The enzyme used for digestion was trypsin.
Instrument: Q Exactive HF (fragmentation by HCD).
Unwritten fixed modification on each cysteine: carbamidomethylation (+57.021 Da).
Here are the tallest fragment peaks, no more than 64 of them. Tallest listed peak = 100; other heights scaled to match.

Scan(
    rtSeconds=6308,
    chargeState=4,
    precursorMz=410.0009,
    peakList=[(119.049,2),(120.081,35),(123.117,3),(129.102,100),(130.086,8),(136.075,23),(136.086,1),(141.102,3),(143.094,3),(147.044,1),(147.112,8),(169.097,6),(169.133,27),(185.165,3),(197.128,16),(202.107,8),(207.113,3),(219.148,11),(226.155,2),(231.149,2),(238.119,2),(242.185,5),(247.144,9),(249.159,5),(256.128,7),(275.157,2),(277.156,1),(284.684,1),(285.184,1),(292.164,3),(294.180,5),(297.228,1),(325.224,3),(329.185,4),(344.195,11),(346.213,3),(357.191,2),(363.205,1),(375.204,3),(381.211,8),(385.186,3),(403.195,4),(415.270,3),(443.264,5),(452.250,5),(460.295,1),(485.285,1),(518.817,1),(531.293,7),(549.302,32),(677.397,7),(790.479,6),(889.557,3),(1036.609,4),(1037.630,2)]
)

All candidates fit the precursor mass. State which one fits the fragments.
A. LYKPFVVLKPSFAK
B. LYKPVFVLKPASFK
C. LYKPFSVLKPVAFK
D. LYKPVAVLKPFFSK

Answer: B

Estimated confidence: very high
Assignments: y1 +K 147.112 | y2 +F 294.180 | y3 +S 381.211 | y4 +A 452.250 | y5 +P 549.302 | y5++ 275.157 | y6 +K 677.397 | y7 +L 790.479 | y8 +V 889.557 | y9 +F 1036.609 | y9++ 518.817 | y9+++ 346.213 | b2 +LY 277.156 | y1-H2O 129.102 | y1-NH3 130.086 | y3-H2O 363.205 | y5-H2O 531.293 | b4-NH3 485.285 | a2 249.159 | internal PAS-H2O 238.119 | internal PAS 256.128 | internal KPV 325.224 | internal PVF 344.195 | internal PASF 403.195 | internal PVFV 443.264 | immonium F 120.081 | immonium Y 136.075